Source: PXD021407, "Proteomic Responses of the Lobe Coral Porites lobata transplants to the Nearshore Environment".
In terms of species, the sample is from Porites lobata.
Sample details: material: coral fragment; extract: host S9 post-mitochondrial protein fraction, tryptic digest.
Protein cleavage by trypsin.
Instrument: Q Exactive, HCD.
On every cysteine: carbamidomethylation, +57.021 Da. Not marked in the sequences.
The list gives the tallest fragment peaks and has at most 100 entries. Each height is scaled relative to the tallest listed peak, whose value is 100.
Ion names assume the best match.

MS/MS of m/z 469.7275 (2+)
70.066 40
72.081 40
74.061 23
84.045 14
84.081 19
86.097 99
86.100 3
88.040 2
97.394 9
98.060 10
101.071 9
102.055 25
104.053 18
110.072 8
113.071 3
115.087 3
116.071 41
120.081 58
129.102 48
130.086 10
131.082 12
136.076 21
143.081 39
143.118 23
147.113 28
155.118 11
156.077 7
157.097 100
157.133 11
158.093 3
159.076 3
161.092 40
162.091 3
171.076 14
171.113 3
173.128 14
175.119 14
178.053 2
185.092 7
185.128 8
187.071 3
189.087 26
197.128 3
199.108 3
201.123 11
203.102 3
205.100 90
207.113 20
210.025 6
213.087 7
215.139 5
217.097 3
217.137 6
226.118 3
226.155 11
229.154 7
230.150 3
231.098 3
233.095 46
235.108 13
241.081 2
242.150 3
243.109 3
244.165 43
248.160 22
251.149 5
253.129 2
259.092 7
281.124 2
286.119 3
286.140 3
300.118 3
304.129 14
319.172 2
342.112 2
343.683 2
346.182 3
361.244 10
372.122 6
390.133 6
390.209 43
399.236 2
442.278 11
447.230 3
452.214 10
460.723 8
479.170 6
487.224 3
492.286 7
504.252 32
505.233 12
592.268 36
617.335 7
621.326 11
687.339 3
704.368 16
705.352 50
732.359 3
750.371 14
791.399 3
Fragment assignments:
74.061,imm(T)
84.045,imm(E-H2O)
84.081,imm(K-NH3)
86.097,imm(L/I)
102.055,imm(E)
104.053,imm(M)
129.102,y(1)-H2O
130.086,y(1)-NH3
147.113,y(1)
161.092,a(2)
171.076,b(2)-H2O
189.087,b(2)
230.150,y(2)-H2O
248.160,y(2)
300.118,b(3)-H2O
361.244,y(3)
372.122,int(EEM-H2O)
390.133,int(EEM)
460.723,precursor-H2O 2+
492.286,y(4)
621.326,y(5)
732.359,y(6)-H2O
750.371,y(6)
Peptide call: STEEMLTK
Confidence: 0.99
Also possible: none found
Chemical formula: C38H67N9O16S; Error: -2.3 ppm; Bond coverage: 6 of 7; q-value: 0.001; Source protein: Charged multivesicular body protein 4b (PLOB_00011471, A0ABN8QVL9); Protein positions: 25-32; Protein's organism: Porites lobata; Residues whose order the peaks leave open: S1-T2
Likely co-fragmented peptide: TMLSDAGSR (2+), giving y(1) 175.119, b(2) 233.095, y(3) 319.172, b(3) 346.182, y(4) 390.209, y(5) 505.233, y(6) 592.268, y(7) 705.352